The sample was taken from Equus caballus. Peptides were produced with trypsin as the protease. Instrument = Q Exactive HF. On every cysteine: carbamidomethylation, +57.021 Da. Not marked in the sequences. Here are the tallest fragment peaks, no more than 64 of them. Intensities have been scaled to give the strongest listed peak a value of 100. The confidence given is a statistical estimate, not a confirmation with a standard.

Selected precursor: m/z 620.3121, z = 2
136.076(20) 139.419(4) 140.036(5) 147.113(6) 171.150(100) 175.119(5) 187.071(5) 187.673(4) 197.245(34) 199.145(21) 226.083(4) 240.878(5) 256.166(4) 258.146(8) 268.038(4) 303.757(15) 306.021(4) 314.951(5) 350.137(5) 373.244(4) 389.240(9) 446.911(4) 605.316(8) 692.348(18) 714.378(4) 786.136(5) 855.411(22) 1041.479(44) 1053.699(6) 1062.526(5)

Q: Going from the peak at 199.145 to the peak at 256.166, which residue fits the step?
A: Peak-to-peak difference 57.021; matches glycine (G), residue mass 57.021.

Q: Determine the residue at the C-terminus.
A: Lysine (K).

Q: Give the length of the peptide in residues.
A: 11 amino acid residues.

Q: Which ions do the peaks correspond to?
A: 147.113 = y1 +K, 389.240 = y3 +LE, 605.316 = y5 +SE, 692.348 = y6 +S, 855.411 = y7 +Y, 1041.479 = y9 +GE, 199.145 = b2 +VV, 256.166 = b3 +G, 258.146 = y2-H2O, 171.150 = a2, 187.071 = int(GE), 350.137 = int(GEY), 136.076 = imm(Y)

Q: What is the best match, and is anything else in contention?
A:
1. VVGEYSSELEK	99%